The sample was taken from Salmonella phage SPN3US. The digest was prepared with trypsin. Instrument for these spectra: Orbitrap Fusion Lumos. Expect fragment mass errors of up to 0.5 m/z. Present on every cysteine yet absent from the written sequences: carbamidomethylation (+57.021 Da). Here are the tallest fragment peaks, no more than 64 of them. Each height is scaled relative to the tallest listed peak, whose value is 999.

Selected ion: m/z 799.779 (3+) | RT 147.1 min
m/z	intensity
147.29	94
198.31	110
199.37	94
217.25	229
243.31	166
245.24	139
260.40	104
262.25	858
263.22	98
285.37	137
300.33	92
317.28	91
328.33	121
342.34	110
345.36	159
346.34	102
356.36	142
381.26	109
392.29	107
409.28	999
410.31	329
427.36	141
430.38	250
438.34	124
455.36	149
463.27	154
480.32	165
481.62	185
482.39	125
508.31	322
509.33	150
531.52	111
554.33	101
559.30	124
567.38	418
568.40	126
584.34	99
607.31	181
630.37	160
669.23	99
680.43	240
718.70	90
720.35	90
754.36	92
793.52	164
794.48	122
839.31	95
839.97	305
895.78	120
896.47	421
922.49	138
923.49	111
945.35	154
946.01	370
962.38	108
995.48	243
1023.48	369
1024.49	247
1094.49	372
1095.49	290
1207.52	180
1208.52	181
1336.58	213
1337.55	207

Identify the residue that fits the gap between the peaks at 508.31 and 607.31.
The gap equals 99.00 and corresponds to valine (V), which has a residue mass of 99.07.

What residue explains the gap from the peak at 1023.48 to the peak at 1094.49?
The gap amounts to 71.01; the matching residue is alanine (A) at residue mass 71.04.

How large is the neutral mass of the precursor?
Taking the proton mass 1.00728 off the m/z and then multiplying by 3 gives 2396.315 Da.

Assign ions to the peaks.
[(147.29, "y1"), (260.40, "y2"), (430.38, "y4"), (567.38, "y5"), (680.43, "y6"), (793.52, "y7"), (922.49, "y8"), (1023.48, "y9"), (1094.49, "y10"), (669.23, "y12++"), (718.70, "y13++"), (754.36, "y14++"), (839.97, "y16++"), (896.47, "y17++"), (946.01, "y18++"), (995.48, "y19++"), (262.25, "b2"), (409.28, "b3"), (508.31, "b4"), (607.31, "b5"), (720.35, "b6"), (962.38, "b9"), (381.26, "a3"), (410.31, "b3 M+1"), (568.40, "y5 M+1"), (1024.49, "y9 M+1"), (1095.49, "y10 M+1")]

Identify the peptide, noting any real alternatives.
{"M[+15.9949]NFVVLGNAVELATEIIHGLLK": 0.99}

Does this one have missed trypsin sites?
There are none.

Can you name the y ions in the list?
y1, y2, y4, y5, y6, y7, y8, y9, y10, y12, y13, y14, y16, y17, y18 and y19.

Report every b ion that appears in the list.
b2, b3, b4, b5, b6 and b9.

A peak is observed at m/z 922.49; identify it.
The signal at m/z 922.49 is annotated y8: the last 8 residues (EIIHGLLK), charge 1+.